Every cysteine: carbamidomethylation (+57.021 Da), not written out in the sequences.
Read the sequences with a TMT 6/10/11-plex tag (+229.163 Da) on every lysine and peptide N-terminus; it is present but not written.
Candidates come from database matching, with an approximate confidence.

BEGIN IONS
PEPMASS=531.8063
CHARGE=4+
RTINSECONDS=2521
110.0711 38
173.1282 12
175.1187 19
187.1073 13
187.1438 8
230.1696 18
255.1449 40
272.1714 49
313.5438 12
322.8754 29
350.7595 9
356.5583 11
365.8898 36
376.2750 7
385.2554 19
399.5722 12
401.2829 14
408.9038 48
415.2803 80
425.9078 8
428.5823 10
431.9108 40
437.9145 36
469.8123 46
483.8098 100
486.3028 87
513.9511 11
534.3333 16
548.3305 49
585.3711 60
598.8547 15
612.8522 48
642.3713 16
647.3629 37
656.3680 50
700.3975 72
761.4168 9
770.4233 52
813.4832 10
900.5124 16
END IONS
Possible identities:
  IKEHEESLDVTIPR: very high, 99%
Modified residues: only the fixed ones; Elemental formula: C88[13C]8H160N22[15N]2O29; Monoisotopic mass: 2123.1992 Da; Backbone bonds with an ion: 12 of 13
Matched peaks: {"175.12": "y1", "272.17": "y2", "385.26": "y3", "486.30": "y4", "585.37": "y5", "700.40": "y6", "813.48": "y7", "900.51": "y8", "350.76": "b2++", "415.28": "b3++", "483.81": "b4++", "322.88": "b4+++", "548.33": "b5++", "365.89": "b5+++", "612.85": "b6++", "408.90": "b6+++", "656.37": "b7++", "437.91": "b7+++", "770.42": "b9++", "513.95": "b9+++", "255.14": "y2-NH3", "647.36": "b7-H2O++", "761.42": "b9-H2O++", "110.07": "immonium H", "230.17": "cleaved tag"}

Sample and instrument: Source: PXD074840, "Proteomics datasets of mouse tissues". Derived from Mus musculus. Sample conditions: strain: C57BL/6N; sex: male and female mixed in TMT set. Proteins were proteolysed with trypsin. MS2 spectra: HCD, acquired on Orbitrap Exploris 240.